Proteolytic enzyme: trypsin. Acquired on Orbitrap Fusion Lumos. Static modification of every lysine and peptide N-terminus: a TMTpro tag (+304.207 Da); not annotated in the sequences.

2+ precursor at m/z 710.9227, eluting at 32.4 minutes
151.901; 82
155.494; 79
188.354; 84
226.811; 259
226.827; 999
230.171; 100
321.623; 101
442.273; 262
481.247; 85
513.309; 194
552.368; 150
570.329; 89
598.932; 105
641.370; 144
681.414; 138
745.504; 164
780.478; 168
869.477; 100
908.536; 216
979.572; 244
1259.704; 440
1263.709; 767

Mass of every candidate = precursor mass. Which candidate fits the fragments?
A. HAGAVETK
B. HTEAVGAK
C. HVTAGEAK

Choice A (HAGAVETK).

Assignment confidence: 99%
Assigned peaks: 442.273: b1; 513.309: b2; 552.368: y2; 570.329: b3; 641.370: b4; 681.414: y3; 780.478: y4; 869.477: b6; 908.536: y6; 979.572: y7